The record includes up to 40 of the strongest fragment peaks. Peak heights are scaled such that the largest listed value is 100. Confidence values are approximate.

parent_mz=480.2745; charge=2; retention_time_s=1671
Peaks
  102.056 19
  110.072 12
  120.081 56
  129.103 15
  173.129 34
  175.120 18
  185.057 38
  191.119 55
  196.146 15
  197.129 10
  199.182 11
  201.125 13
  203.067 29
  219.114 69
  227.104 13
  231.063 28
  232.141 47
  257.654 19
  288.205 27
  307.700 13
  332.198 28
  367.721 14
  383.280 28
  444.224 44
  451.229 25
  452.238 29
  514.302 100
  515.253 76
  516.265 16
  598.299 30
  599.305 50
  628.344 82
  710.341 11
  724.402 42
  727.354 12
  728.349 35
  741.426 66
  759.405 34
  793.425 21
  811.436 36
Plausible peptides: {"AFLLAPDGR": "confident"}
Chemical formula: C44H70N12O12 | Theoretical neutral mass: 958.5236 Da | Share of listed intensity explained: 44% | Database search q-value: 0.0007 | Protein match: Apolipoprotein N-acyltransferase (lnt, A0A4V0YQY4) | Residues: 308-316 | Order not shown by the fragments: A1-F2, P6-D7
Peak identities: 628.344 y6+, 515.253 y5+, 219.114 b2+, 741.426 y7+, 120.081 imm(F), 191.119 a2+, 232.141 y2+, 444.224 y4+, 724.402 y7-NH3+, 332.198 b3+, 175.120 y1+

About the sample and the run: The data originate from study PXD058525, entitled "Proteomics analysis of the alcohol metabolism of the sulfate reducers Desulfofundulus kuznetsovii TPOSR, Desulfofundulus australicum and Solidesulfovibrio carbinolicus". Recorded for this sample: material: cells; genotype: wild type; treatment: electron donor: methanol; dose: 20 mM; medium: sulfate basal medium with cobalt and vitamin B12; time: mid-exponential phase. Cleaved with trypsin. Which instrument and fragmentation? Orbitrap Exploris 480 and HCD.